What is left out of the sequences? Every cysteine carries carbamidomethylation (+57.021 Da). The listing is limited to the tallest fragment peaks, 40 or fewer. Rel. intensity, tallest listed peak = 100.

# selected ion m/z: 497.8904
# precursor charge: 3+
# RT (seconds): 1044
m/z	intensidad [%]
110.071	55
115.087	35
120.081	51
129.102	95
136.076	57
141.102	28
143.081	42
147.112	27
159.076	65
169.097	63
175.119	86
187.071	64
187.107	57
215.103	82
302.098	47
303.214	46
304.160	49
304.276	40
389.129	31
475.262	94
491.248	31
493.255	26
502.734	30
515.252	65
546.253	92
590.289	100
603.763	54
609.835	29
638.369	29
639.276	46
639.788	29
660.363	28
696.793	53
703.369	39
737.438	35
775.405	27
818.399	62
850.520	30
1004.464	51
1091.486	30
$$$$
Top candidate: VDADSGEDIDGDRK (99%)
Modified residues: none
Molecular formula: C58H94N18O28
Calculated mass: 1490.6485 Da
Precursor mass error: +0.6 ppm
Explained intensity: 58%
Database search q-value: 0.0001
Taxon: Toxoplasma gondii
Precursor neutral mass: 1490.649 Da
Residues the ladder does not order: G6-E7, G11-D12
Ions assigned:
| m/z | ion |
|---|---|
| 129.102 | y1-18 |
| 147.112 | y1 |
| 159.076 | internal-DA-28 |
| 187.071 | internal-DA |
| 187.107 | a2 |
| 215.103 | b2 |
| 302.098 | internal-DAD |
| 303.214 | y2 |
| 389.129 | internal-DADS |
| 475.262 | y4 |
| 502.734 | y9^2+ |
| 546.253 | y10^2+ |
| 590.289 | y5 |
| 603.763 | y11^2+ |
| 639.276 | y12^2+ |
| 696.793 | y13^2+ |
| 703.369 | y6 |
| 818.399 | y7 |
| 1004.464 | y9 |
| 1091.486 | y10 |

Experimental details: Sample species: Toxoplasma gondii GT1. Sample conditions: material: tachyzoites. Protease for the digest: trypsin. Source instrument: Q Exactive.